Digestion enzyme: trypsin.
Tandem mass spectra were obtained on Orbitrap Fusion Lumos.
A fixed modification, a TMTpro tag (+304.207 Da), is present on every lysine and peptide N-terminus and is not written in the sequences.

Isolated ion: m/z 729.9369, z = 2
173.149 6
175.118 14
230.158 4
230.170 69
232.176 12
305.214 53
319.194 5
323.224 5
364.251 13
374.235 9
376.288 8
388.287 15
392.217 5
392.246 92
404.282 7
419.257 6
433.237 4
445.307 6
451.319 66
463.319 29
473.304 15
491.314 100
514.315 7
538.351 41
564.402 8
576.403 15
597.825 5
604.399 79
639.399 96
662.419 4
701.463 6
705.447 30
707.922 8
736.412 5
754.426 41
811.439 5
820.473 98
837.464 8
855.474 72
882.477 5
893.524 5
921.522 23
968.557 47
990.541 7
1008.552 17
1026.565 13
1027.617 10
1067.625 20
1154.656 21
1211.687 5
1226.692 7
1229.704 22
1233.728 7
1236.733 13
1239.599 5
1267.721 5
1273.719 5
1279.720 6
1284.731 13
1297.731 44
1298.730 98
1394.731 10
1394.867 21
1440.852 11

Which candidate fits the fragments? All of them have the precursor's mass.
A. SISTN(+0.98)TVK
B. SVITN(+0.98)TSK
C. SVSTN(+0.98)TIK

Candidate B, SVITN(+0.98)TSK.

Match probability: 0.99
Annotated peaks: 451.319 y1; 538.351 y2; 639.399 y3; 754.426 y4; 855.474 y5; 968.557 y6; 1067.625 y7; 392.246 b1; 491.314 b2; 604.399 b3; 705.447 b4; 820.473 b5; 921.522 b6; 1008.552 b7; 736.412 y4-H2O; 837.464 y5-H2O; 473.304 b2-H2O; 990.541 b7-H2O; 364.251 a1; 463.319 a2; 576.403 a3; 893.524 a6; 305.214 whole tag